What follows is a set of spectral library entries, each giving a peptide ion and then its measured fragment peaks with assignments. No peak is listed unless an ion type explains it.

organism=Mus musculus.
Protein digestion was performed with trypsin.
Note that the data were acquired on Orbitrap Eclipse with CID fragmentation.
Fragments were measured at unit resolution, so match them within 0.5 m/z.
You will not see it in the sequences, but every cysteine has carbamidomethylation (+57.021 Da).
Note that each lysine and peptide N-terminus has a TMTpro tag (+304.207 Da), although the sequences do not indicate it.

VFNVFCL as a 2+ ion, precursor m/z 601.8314
- 274.10 = 6 (y(2)-H2O)
- 292.11 = 41 (y(2))
- 439.20 = 34 (y(3))
- 652.25 = 9 (y(5))
- 665.51 = 4 (b(3))
- 764.40 = 64 (b(4))
- 799.41 = 7 (y(6))
- 911.58 = 100 (b(5))
- 912.49 = 7 (b(5) isotope)
- 1071.47 = 5 (b(6))
Assignment confidence: near certain, 99%

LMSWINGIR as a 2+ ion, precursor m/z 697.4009
- 390.30 = 18 (a(1))
- 418.29 = 43 (b(1))
- 442.25 = 14 (y(4)-NH3)
- 459.27 = 11 (y(4))
- 572.41 = 14 (y(5))
- 636.22 = 24 (b(3))
- 688.62 = 91 (prec-H2O 2+)
- 758.44 = 17 (y(6))
- 804.36 = 13 (b(4)-H2O)
- 822.45 = 39 (b(4))
- 845.47 = 46 (y(7))
- 935.57 = 41 (b(5))
- 976.46 = 100 (y(8))
- 977.47 = 9 (y(8) isotope)
- 1049.56 = 18 (b(6))
- 1089.60 = 19 (b(7)-NH3)
- 1106.51 = 21 (b(7))
- 1191.61 = 10 (a(8))
Assignment confidence: near certain, 99%